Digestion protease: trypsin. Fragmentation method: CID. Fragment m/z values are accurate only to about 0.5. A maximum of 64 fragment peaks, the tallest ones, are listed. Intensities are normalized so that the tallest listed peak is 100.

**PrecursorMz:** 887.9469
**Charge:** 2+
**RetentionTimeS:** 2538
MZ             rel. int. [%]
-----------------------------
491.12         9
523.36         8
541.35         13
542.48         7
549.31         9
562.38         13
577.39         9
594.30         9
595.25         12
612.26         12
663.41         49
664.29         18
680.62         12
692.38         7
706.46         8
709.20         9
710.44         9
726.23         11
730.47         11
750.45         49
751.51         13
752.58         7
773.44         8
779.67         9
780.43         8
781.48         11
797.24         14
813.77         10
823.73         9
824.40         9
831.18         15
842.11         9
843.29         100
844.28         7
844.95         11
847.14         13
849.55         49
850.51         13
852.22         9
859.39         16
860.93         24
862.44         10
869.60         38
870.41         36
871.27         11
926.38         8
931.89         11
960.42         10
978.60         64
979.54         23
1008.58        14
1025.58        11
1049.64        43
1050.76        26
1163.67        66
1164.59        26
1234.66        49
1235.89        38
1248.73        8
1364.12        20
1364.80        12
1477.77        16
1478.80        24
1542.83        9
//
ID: PSINEANAEVSTASGLSK
Confidence: very strong
Modified residues: none; Calculated mass: 1773.8745 Da; Bonds covered: 9 of 17; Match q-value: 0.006; Organism: Butyrivibrio fibrisolvens; Peptide ends: one end was not made by the enzyme; Stretches of unproven order: P1-I3, N4-E5, A13-K18
Assigned peaks: {"y6": 562.38, "y7": 663.41, "y8": 750.45, "y9": 849.55, "y10": 978.60, "y11": 1049.64, "y12": 1163.67, "y13": 1234.66, "y15": 1477.77, "b5": 541.35, "b6": 612.26, "b9": 926.38, "b10": 1025.58, "b5-H2O": 523.36, "b6-H2O": 594.30, "b6-NH3": 595.25, "b10-NH3": 1008.58, "y7+i": 664.29, "y8+i": 751.51, "y9+i": 850.51, "y10+i": 979.54, "y11+i": 1050.76, "y12+i": 1164.59}